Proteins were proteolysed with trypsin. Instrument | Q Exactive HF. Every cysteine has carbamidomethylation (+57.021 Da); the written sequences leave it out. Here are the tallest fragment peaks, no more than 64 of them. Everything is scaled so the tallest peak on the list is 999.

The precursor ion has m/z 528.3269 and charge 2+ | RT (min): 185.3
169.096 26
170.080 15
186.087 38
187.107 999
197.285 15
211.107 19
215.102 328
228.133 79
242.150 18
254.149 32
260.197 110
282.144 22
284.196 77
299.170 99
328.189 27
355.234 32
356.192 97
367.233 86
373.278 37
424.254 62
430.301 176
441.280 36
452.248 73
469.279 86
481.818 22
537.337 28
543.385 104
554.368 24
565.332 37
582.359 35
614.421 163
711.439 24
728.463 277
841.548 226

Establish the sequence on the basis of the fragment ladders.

In neutral form, the 2+ precursor at m/z 528.3269 has a mass of 1054.639 Da.

Take water plus a proton (19.018) as the start and read the y series from the C-terminus:
y2 260.197: +241.179 = perhaps K + L/I (order unknown)
y3 373.278: +113.081 = L/I
y4 430.301: +57.023 = G
y5 543.385: +113.084 = L/I
y6 614.421: +71.036 = A
y7 728.463: +114.042 = N
y8 841.548: +113.085 = L/I
Whole peptide (MH+) minus the last y ion: 214.10 = perhaps D + V (order unknown)

b series (read from the N-terminus; start 1.007, a proton):
b2 215.102: +214.095 = perhaps D + V (order unknown)
b3 328.189: +113.087 = L/I

From these steps alone: [214.095]LNALGL[241.179]. Leu and Ile weigh the same, so both are written L.

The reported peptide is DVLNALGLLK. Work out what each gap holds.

214.095: DV, 214.095 by calculation
241.179: LK, 241.179 by calculation
The peptide's calculated mass is 1054.639 Da.

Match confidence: 99%
Peak identities:
| m/z | ion |
|---|---|
| 186.087 | int(NA) |
| 187.107 | a2 |
| 215.102 | b2 |
| 228.133 | int(LN) |
| 242.150 | int(ALG) |
| 260.197 | y2 |
| 284.196 | int(LGL) |
| 299.170 | int(LNA) |
| 328.189 | b3 |
| 355.234 | int(ALGL) |
| 356.192 | int(NALG) |
| 373.278 | y3 |
| 430.301 | y4 |
| 543.385 | y5 |
| 614.421 | y6 |
| 711.439 | y7-NH3 |
| 728.463 | y7 |
| 841.548 | y8 |